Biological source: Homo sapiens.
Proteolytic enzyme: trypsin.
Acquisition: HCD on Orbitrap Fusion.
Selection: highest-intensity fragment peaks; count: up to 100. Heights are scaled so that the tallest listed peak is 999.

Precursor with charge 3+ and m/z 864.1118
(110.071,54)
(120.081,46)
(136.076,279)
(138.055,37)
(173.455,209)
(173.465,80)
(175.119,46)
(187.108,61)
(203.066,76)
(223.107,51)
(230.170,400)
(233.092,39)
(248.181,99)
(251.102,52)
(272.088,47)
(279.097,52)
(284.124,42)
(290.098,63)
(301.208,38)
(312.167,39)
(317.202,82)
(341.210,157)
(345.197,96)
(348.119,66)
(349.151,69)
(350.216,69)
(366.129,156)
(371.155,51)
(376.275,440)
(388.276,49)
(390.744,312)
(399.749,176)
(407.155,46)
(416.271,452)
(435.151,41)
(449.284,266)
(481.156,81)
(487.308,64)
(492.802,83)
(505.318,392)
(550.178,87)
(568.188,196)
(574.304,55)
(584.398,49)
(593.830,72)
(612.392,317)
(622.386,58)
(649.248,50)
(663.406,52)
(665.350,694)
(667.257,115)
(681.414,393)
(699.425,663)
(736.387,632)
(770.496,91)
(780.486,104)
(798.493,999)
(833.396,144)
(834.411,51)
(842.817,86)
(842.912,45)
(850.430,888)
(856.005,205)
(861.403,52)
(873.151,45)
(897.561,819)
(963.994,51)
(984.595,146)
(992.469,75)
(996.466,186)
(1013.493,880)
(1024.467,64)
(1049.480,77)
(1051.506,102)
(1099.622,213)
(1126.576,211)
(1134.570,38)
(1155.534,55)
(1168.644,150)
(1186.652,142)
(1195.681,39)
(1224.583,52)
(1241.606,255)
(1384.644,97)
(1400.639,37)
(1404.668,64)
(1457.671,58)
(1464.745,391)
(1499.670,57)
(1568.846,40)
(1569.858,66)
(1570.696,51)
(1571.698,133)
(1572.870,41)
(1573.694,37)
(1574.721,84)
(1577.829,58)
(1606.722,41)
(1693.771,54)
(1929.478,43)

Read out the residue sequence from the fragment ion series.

Precursor at m/z 864.1118 and 3+, hence neutral mass 2589.314 Da.

y ladder as read from the C-terminus, with water plus a proton (19.018) as the base:
y1 376.275: +357.257 = K(+229.16)
y2 505.318: +129.043 = E
y3 665.350: +160.032 = C(+57.02)
y4 736.387: +71.037 = A
y5 850.430: +114.043 = N
y6 1013.493: +163.063 = Y
y7 1126.576: +113.083 = L/I
y8 1241.606: +115.030 = D
y9 1404.668: +163.062 = Y
y11 1606.722: +202.054 = a mass that would fit D + S
y12 1693.771: +87.049 = S
MH+ minus the last y ion: 896.55 = an unassigned stretch

b ions read from the N-terminal end; the starting point is a proton (1.007):
b1 317.202: +316.195 = S with the terminal +229.16
b2 416.271: +99.069 = V
b4 612.392: +196.121 = a mass that would fit P + V
b5 699.425: +87.033 = S
b6 798.493: +99.068 = V
b7 897.561: +99.068 = V
b8 984.595: +87.034 = S
b9 1099.622: +115.027 = D
b10 1186.652: +87.030 = S
b12 1464.745: +278.093 = a mass that would fit D + Y, or F + M, or M + M(+15.99)
b13 1577.829: +113.084 = L/I

That gives [TMT6plex]-SV[196.121]SVVSDSYDLYNAC[Carbamidomethyl]EK[TMT6plex]; these steps do not settle the rest. L = Leu or Ile.

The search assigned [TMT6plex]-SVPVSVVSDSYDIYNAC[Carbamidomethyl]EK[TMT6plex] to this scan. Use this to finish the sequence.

Gap 196.121 -> PV (196.121)
The peptide's calculated mass is 2589.304 Da.

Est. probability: 0.99
Fragment ions: 136.076 = Y immonium | 187.108 = VS internal | 203.066 = SD internal | 223.107 = SY-CO internal | 230.170 = whole tag | 233.092 = SY-H2O internal | 251.102 = SY internal | 272.088 = SDS-H2O internal | 279.097 = YD internal | 290.098 = SDS internal | 317.202 = b1 | 348.119 = DSY-H2O internal | 349.151 = YNA internal | 366.129 = DSY internal | 376.275 = y1 | 388.276 = a2 | 416.271 = b2 | 481.156 = DSYD internal | 487.308 = y2-H2O | 505.318 = y2 | 584.398 = a4 | 612.392 = b4 | 665.350 = y3 | 681.414 = b5-H2O | 699.425 = b5 | 736.387 = y4 | 770.496 = a6 | 780.486 = b6-H2O | 798.493 = b6 | 833.396 = y5-NH3 | 850.430 = y5 | 897.561 = b7 | 984.595 = b8 | 996.466 = y6-NH3 | 1013.493 = y6 | 1099.622 = b9 | 1126.576 = y7 | 1168.644 = b10-H2O | 1186.652 = b10 | 1224.583 = y8-NH3 | 1241.606 = y8 | 1404.668 = y9 | 1464.745 = b12 | 1577.829 = b13 | 1606.722 = y11 | 1693.771 = y12